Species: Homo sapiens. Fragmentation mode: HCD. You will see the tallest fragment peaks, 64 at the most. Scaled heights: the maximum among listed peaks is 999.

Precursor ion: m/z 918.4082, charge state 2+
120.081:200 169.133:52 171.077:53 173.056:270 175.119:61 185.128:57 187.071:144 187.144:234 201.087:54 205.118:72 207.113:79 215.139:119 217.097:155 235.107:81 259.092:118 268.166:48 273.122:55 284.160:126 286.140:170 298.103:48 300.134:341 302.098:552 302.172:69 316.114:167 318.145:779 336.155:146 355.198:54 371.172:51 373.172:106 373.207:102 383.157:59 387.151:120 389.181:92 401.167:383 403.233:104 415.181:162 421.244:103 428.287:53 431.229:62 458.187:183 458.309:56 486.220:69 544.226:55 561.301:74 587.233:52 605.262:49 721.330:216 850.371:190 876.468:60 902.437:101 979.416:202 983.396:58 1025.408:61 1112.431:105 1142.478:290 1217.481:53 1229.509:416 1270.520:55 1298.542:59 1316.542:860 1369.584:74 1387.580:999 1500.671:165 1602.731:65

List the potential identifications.
FSTIASSYEEC[+57.0215]RAESV (99%)

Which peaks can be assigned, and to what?
- 205.12: y2
- 561.30: y5
- 721.33: y6
- 850.37: y7
- 979.42: y8
- 1142.48: y9
- 1229.51: y10
- 1316.54: y11
- 1387.58: y12
- 1500.67: y13
- 235.11: b2
- 336.16: b3
- 1298.54: y11-H2O
- 217.10: b2-H2O
- 318.15: b3-H2O
- 431.23: b4-H2O
- 207.11: a2
- 185.13: int(IA)
- 187.14: int(TI-CO)
- 201.09: int(AE)
- 215.14: int(TI)
- 259.09: int(EE)
- 284.16: int(STI-H2O)
- 302.17: int(STI)
- 373.21: int(STIA)
- 120.08: F immonium

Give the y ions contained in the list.
y2, y5, y6, y7, y8, y9, y10, y11, y12 and y13.